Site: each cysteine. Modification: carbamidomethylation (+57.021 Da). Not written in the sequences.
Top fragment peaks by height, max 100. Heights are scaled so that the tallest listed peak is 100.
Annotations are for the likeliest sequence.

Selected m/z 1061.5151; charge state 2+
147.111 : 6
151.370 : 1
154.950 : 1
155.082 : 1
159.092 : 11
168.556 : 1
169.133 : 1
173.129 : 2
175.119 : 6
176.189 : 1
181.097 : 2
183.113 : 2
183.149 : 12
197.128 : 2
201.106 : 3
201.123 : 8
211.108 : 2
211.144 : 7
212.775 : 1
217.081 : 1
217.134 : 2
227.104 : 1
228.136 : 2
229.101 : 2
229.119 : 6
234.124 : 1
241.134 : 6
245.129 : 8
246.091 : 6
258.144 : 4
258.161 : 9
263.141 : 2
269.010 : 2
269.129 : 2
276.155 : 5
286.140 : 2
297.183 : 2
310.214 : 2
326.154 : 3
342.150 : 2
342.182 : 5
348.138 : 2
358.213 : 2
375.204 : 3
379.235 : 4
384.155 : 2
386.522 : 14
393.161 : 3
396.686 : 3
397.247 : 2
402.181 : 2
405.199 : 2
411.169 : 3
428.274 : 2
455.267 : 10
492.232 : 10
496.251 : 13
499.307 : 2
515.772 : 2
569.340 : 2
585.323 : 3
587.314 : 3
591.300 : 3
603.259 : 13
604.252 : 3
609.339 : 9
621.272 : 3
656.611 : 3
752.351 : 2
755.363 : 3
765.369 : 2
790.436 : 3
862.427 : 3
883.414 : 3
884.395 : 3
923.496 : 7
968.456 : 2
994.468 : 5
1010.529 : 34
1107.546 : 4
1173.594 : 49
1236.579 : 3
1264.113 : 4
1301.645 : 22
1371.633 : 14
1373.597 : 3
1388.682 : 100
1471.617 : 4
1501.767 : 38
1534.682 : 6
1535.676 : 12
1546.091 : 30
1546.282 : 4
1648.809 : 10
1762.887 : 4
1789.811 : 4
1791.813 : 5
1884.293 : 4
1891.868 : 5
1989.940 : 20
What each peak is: 175.119 y1 +R; 496.251 y4 +GYT; 609.339 y5 +L; 923.496 y8 +SNL; 1010.529 y9 +S; 1173.594 y10 +Y; 1301.645 y11 +Q; 1388.682 y12 +S; 1501.767 y13 +L; 1762.887 y15 +NF; 229.119 b2 +EV; 621.272 b5 +MNF; 211.108 b2-H2O; 342.150 b3-H2O; 603.259 b5-H2O; 201.123 a2; 228.136 internal NL; 246.091 internal MN; 375.204 internal NFL; 393.161 internal MNF; 492.232 internal VMNF
Best match: EVMNFLSQYSSNLLGYTR
Match confidence: 0.99
Not ruled out: n/a
Mods: none; Formula: C94H144N24O30S; Theoretical neutral mass: 2121.0201 Da; Explained intensity: 50%; Bond coverage: 11 of 17; Source protein: AI-2E family transporter (FUT82_00240, A0A0B7GY90); Residues: 144-161; Order not fixed by the main ion series: E1-V2, N4-F5, S11-L13, G15-T17

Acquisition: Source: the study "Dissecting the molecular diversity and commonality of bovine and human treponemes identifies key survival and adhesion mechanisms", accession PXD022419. Recorded for this sample: organism: Treponema phagedenis; material: cell pellet. Peptides were generated by digestion with trypsin. Spectra from Q Exactive.